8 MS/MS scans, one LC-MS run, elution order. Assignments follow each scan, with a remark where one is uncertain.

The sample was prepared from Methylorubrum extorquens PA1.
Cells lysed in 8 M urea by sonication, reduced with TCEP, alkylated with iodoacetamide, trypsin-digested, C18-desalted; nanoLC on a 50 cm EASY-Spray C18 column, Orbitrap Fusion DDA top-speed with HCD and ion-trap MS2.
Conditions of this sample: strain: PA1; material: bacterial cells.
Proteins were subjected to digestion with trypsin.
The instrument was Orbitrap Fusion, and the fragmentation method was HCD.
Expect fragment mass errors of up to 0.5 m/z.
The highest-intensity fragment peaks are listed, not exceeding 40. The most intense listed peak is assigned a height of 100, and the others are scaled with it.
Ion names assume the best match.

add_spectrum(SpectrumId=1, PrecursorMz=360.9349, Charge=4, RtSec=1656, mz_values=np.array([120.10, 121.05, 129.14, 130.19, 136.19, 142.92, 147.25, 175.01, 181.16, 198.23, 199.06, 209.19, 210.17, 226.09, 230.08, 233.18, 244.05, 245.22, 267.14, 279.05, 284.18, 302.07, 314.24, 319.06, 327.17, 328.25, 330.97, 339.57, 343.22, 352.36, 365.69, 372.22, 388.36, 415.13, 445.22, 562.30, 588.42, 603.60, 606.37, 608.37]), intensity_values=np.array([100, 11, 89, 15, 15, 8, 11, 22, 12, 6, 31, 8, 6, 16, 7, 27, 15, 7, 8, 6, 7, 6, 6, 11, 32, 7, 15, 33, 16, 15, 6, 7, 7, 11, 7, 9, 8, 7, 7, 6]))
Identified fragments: nothing assigned
Putative IDs: unknown
Measured neutral mass: 1439.710 Da

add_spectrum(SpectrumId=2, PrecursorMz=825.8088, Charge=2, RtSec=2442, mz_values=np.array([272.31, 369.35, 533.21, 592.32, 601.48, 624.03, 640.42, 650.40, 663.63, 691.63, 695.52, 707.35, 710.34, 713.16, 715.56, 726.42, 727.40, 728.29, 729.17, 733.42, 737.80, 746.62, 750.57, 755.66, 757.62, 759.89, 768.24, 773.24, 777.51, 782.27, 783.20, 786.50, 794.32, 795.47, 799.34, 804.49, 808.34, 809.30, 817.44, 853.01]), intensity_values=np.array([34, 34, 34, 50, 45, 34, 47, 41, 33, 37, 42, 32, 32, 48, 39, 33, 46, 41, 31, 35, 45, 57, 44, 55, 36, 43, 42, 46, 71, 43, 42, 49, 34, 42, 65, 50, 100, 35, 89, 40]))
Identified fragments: nothing assigned
Putative IDs: unassigned
Measured neutral mass: 1649.603 Da

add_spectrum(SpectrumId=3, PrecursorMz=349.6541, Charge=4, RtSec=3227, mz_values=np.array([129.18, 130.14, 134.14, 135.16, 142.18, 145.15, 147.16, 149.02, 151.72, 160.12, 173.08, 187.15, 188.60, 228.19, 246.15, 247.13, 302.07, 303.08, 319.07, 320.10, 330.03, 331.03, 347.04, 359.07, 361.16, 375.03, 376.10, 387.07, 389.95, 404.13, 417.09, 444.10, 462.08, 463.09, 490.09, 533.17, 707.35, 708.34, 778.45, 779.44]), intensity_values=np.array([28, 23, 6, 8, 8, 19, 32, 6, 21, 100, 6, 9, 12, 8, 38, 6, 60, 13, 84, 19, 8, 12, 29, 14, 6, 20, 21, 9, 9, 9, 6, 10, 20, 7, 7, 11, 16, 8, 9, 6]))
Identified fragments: nothing assigned
Putative IDs: unassigned
Measured neutral mass: 1394.587 Da

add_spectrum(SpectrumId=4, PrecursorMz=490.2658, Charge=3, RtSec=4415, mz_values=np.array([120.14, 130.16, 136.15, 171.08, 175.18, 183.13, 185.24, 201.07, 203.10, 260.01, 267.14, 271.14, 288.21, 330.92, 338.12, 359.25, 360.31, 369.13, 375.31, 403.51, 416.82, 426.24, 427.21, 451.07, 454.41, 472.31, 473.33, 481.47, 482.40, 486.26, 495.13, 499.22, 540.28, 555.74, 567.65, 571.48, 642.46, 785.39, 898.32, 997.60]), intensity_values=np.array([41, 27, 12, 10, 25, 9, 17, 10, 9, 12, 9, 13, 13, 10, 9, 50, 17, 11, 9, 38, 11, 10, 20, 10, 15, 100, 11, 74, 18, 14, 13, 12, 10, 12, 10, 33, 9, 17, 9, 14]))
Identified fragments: 175.18 [y(1)] | 288.21 [y(2)] | 472.31 [y(4)] | 997.60 [y(9)] | 271.14 [b(2)] | 454.41 [y(4)-H2O] | 499.22 [b(9)++ or y(9)++] | 473.33 [y(4) 13C]
Putative IDs:
- [Acetyl]-MPSNIDPLSALLR: fair, 75%
Measured neutral mass: 1467.776 Da

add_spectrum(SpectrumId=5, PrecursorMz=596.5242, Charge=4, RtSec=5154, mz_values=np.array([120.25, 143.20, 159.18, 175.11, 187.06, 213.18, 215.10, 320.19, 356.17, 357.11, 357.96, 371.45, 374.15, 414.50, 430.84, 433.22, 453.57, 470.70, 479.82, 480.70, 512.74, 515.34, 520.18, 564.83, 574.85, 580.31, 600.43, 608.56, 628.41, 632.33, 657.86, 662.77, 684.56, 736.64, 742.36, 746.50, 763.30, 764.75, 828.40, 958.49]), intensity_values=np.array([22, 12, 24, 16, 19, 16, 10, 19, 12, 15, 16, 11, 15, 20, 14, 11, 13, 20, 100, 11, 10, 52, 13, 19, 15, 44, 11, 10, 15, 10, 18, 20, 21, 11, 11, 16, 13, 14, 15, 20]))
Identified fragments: nothing assigned
Putative IDs: no peptide assigned
Measured neutral mass: 2382.068 Da

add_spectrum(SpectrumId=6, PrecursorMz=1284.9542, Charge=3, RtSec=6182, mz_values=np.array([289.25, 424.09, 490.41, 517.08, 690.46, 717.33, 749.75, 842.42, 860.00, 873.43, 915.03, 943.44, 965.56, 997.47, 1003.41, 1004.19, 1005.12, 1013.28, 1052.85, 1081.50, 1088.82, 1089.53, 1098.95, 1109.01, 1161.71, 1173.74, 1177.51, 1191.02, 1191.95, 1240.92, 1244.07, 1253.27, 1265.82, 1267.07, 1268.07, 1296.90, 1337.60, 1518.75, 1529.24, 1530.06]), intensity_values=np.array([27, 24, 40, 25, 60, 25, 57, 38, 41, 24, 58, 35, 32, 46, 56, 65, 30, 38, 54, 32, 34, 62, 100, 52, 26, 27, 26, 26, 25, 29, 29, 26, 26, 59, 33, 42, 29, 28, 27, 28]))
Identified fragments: nothing assigned
Putative IDs: no peptide assigned
Measured neutral mass: 3851.841 Da

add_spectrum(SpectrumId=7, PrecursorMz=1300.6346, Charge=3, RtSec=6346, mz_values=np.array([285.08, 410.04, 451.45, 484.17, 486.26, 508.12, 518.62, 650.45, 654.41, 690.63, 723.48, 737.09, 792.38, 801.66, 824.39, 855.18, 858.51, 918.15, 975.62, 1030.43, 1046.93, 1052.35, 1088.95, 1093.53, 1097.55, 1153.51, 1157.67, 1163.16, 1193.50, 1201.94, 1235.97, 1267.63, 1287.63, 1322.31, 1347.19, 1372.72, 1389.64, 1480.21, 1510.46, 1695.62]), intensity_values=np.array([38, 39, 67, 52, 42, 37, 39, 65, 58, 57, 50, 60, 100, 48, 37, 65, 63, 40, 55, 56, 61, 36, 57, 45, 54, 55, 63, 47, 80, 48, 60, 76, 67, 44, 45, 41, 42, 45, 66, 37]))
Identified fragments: nothing assigned
Putative IDs: no peptide assigned
Measured neutral mass: 3898.882 Da

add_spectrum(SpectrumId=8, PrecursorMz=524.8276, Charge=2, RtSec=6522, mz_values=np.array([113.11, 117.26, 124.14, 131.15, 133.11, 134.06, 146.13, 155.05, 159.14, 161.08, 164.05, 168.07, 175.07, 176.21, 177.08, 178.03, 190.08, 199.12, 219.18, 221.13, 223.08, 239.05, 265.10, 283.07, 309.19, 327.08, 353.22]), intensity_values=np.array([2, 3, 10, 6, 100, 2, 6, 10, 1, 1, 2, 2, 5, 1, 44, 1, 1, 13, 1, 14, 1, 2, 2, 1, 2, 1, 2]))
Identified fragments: nothing assigned
Putative IDs: unidentified
Measured neutral mass: 1047.641 Da